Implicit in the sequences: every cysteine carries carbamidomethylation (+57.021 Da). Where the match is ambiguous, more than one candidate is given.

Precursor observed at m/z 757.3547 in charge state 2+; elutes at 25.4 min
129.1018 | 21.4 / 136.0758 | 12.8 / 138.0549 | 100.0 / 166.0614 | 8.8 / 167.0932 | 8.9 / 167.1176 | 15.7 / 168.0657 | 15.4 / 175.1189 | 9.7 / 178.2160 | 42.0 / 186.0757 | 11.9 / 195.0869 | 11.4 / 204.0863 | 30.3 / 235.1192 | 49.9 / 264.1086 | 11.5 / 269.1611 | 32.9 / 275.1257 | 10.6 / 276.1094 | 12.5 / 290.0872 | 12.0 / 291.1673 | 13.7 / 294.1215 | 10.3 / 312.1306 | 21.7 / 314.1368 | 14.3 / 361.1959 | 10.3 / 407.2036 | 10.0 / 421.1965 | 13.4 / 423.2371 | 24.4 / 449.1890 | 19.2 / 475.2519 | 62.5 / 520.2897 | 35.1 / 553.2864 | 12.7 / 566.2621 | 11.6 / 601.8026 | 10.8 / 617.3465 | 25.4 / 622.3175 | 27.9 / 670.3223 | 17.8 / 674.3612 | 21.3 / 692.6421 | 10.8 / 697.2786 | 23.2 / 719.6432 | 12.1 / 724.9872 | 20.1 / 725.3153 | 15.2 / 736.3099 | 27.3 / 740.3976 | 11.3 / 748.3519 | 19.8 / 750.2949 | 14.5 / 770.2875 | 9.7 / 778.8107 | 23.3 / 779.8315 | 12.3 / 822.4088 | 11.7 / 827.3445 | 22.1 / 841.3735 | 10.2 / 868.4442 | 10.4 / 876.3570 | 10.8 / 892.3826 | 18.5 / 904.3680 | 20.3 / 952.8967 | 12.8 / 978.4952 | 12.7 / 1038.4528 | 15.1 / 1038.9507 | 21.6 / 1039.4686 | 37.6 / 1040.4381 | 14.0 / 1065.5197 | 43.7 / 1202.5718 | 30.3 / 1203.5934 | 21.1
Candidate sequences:
- SSHHSGVAEFPSSGK - 99%
Chemical formula: C64H96N20O23 | Precursor error: -0.6 ppm | Cleavages seen: 8 of 14
Fragment annotation: 475.2519 y_5; 1065.5197 y_11; 1039.4686 b_10; 1202.5718 y_12; 622.3175 y_6; 312.1306 b_3; 129.1018 y_1-18; 748.3519 prec-18^2; 449.1890 b_4; 892.3826 b_9; 670.3223 y_13^2; 291.1673 y_3; 421.1965 a_4; 978.4952 y_10; 822.4088 y_8; 601.8026 y_12^2; 294.1215 b_3-18

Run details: The analysed material came from Macaca mulatta. The sample: material: depleted plasma; health: cortical injury of primary motor cortex; time: 14 days after injury (before second infusion). The proteins underwent trypsin digestion. The instrument was Orbitrap Fusion Lumos, and the fragmentation method was HCD.